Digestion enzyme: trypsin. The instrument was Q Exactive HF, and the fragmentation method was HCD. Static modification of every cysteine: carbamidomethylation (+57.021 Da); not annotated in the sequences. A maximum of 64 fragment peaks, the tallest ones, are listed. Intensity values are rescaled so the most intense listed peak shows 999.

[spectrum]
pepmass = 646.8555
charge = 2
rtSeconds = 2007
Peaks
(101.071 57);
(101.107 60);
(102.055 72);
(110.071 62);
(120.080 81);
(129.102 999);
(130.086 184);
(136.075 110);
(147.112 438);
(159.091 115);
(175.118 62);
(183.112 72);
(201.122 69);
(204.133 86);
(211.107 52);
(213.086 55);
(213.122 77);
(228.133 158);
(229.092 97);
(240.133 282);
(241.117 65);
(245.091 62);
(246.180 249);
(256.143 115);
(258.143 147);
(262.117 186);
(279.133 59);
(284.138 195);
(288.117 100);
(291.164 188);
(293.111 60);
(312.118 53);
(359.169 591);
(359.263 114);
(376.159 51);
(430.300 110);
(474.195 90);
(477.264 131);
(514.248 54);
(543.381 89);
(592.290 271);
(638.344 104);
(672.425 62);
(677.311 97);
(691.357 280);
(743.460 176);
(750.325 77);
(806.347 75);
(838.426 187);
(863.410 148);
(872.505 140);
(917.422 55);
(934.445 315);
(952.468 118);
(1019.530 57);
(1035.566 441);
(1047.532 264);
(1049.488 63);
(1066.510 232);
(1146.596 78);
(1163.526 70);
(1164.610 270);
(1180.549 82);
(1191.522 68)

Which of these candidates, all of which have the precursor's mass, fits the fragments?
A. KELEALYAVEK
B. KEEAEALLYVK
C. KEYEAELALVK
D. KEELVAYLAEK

KEYEAELALVK, choice C. Count the b and y ions that match: 5 for A, 7 for B, 16 for C and 5 for D.

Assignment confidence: high, 99%
Assigned peaks:
ion	m/z
y1-18	129.102
y9	1035.566
y1	147.112
b8	934.445
b2-18	240.133
y10	1164.610
b9	1047.532
y2	246.180
y1-17	130.086
y7	743.460
b7	863.410
b2	258.143
y8	872.505
y3	359.263
immonium Y	136.075
y4	430.300
precursor-17^2+	638.344
y5	543.381
b10	1146.596
b6	750.325
immonium E	102.055
b2-17	241.117
y6	672.425
a1	101.107
internal-EY	293.111
a9	1019.530
b8-17	917.422